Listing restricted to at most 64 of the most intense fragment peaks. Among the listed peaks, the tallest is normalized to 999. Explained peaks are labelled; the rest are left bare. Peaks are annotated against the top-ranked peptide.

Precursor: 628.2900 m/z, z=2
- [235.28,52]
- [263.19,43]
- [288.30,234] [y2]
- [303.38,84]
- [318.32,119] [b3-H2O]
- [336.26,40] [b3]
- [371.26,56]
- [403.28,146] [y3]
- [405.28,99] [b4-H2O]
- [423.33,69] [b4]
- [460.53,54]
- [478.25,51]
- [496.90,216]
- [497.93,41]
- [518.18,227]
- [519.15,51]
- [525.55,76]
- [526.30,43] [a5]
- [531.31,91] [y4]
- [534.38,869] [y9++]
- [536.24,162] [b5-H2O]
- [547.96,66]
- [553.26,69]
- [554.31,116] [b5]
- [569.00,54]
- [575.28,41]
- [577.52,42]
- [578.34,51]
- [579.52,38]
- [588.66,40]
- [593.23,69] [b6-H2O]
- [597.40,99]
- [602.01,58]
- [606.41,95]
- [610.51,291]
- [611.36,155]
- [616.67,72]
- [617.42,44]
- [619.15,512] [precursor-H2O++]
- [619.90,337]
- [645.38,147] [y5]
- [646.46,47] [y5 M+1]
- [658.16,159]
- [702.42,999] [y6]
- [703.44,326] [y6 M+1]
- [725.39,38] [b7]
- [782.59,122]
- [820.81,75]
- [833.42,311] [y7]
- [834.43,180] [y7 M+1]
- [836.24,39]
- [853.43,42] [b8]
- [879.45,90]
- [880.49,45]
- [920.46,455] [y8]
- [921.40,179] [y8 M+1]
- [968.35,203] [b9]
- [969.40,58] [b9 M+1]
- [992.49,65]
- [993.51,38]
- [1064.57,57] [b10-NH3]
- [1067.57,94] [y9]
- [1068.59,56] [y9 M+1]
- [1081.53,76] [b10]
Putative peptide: TSFSMGNQDIR
Assignment confidence: 0.99
PTMs: none
Monoisotopic mass: 1254.5663 Da
Error: -0.7 ppm
Bonds covered: 9 of 10
Residues whose order the peaks leave open: T1-S2

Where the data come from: The study covers Bathymodiolus thermophilus and Bathymodiolus azoricus. Conditions of this sample: material: gill tissue. The proteins underwent trypsin digestion. MS2 resolution: low (0.5 m/z tolerance).